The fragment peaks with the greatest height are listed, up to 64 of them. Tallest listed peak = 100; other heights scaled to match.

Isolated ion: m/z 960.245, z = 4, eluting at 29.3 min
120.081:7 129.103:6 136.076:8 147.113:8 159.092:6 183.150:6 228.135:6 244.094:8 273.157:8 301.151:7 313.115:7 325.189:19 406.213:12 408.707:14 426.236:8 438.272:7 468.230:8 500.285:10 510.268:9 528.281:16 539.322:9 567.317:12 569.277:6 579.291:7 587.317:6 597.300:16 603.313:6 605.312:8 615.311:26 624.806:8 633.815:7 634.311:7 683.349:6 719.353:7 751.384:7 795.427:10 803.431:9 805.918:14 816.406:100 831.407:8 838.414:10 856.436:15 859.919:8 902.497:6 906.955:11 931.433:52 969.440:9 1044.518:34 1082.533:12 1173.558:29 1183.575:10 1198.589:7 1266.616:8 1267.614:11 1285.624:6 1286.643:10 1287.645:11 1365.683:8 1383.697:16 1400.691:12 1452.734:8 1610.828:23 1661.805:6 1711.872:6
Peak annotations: 147.113: y1, 406.213: y3, 605.312: y5, 719.353: y6, 816.406: y7, 408.707: y7(2+), 931.433: y8, 1044.518: y9, 1173.558: y10, 1286.643: y11, 1400.691: y12, 1610.828: y14, 805.918: y14(2+), 1711.872: y15, 856.436: y15(2+), 301.151: b4, 528.281: b7, 615.311: b8, 1082.533: b12, 1183.575: b13, 1383.697: b15, 129.103: y1-18, 510.268: b7-18, 597.300: b8-18, 1266.616: b14-18, 1365.683: b15-18, 273.157: a4, 500.285: a7, 587.317: a8, 228.135: internal LN, 244.094: internal NE, 325.189: internal PLN, 426.236: internal TPLN, 438.272: internal PLNL, 468.230: internal PPC(cam)I, 567.317: internal PLNLE, 569.277: internal PPC(cam)IT, 1267.614: b14-18 iso1, 1287.645: y11 iso1
Suggested sequence: SGGVGGLSPPC(cam)ITTVSVNESLLTPLNLEIDPNAQC(cam)VK picked at isotope +1 (prob. 95%); SGGVGGLSPPC(cam)ITTVSVN(deam)ESLLTPLNLEIDPNAQC(cam)VK (prob. 5%)
Mods: carbamidomethylation on C11 and carbamidomethylation on C35; Elemental formula: C164H274N44O57S2; Share of listed intensity explained: 76%; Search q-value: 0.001; Measured neutral mass: 3836.951 Da (M+1 peak)

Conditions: Digestion: trypsin. Acquired on Orbitrap Fusion Lumos with HCD.